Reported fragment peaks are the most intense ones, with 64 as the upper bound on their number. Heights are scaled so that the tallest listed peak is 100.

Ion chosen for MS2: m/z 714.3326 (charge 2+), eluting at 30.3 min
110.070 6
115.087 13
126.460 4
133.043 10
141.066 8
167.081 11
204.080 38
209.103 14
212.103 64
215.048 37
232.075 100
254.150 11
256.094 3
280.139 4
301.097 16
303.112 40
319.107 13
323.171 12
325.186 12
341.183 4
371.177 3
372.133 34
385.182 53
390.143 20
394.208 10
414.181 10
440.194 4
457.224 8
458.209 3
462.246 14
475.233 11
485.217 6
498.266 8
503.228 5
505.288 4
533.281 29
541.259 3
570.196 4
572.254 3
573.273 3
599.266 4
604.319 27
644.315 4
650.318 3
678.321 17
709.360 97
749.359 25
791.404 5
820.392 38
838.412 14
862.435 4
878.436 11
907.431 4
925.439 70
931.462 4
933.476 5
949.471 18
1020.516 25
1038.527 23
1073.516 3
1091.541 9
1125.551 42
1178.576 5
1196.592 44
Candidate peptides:
1. AC[Carbamidomethyl]ASLSEPNIHAAS (99%)
Modifications: carbamidomethylation on C2; Backbone bonds with an ion: 8 of 13; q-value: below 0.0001; Protein's organism: Sordaria macrospora; Order not shown by the fragments: A1-C2, P8-N9, H11-S14
Identified fragments: 385.182 = y4, 498.266 = y5, 709.360 = y7, 838.412 = y8, 925.439 = y9, 1038.527 = y10, 1125.551 = y11, 1196.592 = y12, 232.075 = b2, 303.112 = b3, 390.143 = b4, 503.228 = b5, 820.392 = y8-H2O, 907.431 = y9-H2O, 1020.516 = y10-H2O, 1178.576 = y12-H2O, 372.133 = b4-H2O, 485.217 = b5-H2O, 572.254 = b6-H2O, 204.080 = a2, 475.233 = a5, 209.103 = int. HA, 212.103 = int. PN, 280.139 = int. HAA, 301.097 = int. C[Carbamidomethyl]AS-H2O, 319.107 = int. C[Carbamidomethyl]AS, 325.186 = int. PNI, 462.246 = int. PNIH, 533.281 = int. PNIHA, 604.319 = int. PNIHAA, 110.070 = immonium H, 133.043 = immonium C(cam)

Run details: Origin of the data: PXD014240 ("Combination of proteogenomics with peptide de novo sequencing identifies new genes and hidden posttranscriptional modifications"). Species: Sordaria macrospora. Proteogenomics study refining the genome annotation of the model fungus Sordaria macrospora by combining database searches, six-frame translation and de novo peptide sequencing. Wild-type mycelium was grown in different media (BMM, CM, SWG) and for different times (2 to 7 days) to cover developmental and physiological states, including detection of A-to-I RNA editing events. Conditions of this sample: strain: R19027 (wild type); genotype: wild type; genome: PRJNA391581; material: mycelium; time: 7 days; medium: BMM liquid medium; method: trypsin digestion, pH 8. Cleaved with trypsin.